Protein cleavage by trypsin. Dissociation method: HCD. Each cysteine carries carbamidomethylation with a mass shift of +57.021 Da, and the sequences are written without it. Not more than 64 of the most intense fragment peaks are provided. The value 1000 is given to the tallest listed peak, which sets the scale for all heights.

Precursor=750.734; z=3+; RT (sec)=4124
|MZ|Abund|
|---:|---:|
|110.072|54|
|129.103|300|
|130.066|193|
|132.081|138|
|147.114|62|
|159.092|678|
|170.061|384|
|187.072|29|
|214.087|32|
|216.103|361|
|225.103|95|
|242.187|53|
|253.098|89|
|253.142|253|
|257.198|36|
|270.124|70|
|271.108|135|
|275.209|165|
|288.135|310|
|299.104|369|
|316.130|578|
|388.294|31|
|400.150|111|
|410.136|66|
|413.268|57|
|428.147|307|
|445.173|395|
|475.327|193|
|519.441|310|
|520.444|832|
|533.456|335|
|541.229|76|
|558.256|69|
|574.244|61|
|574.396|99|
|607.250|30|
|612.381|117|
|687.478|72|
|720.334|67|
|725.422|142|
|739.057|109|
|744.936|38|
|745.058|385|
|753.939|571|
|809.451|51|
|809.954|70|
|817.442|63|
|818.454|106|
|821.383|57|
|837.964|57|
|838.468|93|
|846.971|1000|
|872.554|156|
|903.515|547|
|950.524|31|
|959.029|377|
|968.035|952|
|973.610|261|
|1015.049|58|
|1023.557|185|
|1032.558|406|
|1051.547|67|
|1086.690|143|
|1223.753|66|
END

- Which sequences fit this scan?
  WEELGEGPEHLTGQLVSLKK
Match confidence: 99%
Runners-up: none

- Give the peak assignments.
    110.072 Imm-H
  129.103 y1-H2O
  147.114 y1
  159.092 Imm-W
  187.072 int(GE)
  242.187 int(LK)
  257.198 y2-H2O
  275.209 y2
  288.135 a2
  316.130 b2
  388.294 y3
  445.173 b3
  475.327 y4
  558.256 b4
  574.396 y5
  612.381 y11^2
  687.478 y6
  725.422 y13^2
  744.936 y14-H2O^2
  745.058 p-NH3^3
  753.939 y14^2
  809.451 y15-H2O^2
  809.954 y15-NH3^2
  818.454 y15^2
  837.964 y16-H2O^2
  838.468 y16-H2O^2 isotope
  846.971 y16^2
  872.554 y8
  903.515 y17^2
  959.029 y18-H2O^2
  968.035 y18^2
  973.610 y9
  1023.557 y19-H2O^2
  1032.558 y19^2
  1086.690 y10
  1223.753 y11

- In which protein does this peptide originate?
  KICSTOR complex protein ITFG2 (ITFG2, Q969R8), residues 157 to 176.

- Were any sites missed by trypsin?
  Uncut after K19; total 1.